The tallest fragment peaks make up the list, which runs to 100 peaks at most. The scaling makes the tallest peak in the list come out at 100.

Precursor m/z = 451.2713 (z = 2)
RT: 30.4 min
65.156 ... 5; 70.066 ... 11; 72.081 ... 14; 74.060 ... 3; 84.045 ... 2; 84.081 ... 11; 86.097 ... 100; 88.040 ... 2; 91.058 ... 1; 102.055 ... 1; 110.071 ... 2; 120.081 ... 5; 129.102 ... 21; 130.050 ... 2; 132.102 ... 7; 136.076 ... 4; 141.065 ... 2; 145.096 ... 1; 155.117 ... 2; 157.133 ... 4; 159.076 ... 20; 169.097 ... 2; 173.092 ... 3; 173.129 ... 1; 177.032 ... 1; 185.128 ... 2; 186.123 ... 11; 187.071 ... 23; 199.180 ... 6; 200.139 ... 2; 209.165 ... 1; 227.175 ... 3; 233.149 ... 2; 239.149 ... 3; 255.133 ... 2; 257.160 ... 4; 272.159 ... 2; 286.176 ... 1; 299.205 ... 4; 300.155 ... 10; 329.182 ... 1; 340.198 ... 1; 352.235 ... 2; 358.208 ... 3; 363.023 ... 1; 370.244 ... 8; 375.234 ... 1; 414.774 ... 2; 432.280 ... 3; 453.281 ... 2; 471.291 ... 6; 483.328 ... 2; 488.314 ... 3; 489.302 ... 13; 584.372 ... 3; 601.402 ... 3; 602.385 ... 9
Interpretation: DALLGKATI
Probability: 99%
Alternative assignments: -
Modifications: none | Formula: C40H72N10O13 | Calculated mass: 900.5280 Da | Mass error: +0.0 ppm | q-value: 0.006 | Source protein: NEDD4-like E3 ubiquitin-protein ligase WWP1 (WWP1, Q9H0M0) | Position in protein: 91-99 | Measured neutral mass: 900.528 Da
Identified fragments: [(132.10, "y1"), (233.15, "y2"), (432.28, "y4"), (489.30, "y5"), (602.39, "y6"), (187.07, "b2"), (300.16, "b3"), (286.18, "y3-H2O"), (471.29, "y5-H2O"), (584.37, "y6-H2O"), (88.04, "a1"), (159.08, "a2"), (272.16, "a3"), (145.10, "AT-CO internal"), (157.13, "AL-CO internal"), (173.09, "AT internal"), (185.13, "AL internal"), (186.12, "GK internal"), (199.18, "LL-CO internal"), (200.14, "KA internal"), (227.18, "LL internal"), (257.16, "GKA internal"), (299.21, "LGK internal"), (358.21, "GKAT internal"), (370.24, "LGKA internal"), (74.06, "Imm-T"), (84.08, "Imm-K-NH3"), (86.10, "Imm-L/I")]

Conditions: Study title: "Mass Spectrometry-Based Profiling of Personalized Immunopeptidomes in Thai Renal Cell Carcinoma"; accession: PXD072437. Sampled organism(s): Homo sapiens. Tissue pulverised and lysed; HLA class I complexes immunopurified with W6/32 antibody on Protein G; peptides eluted in 10% acetic acid; offline RP-HPLC into 11 pooled fractions; nano LC-MS/MS on Q Exactive, label-free. No protease was used to prepare these peptides. Instrument for these spectra: Q Exactive HF.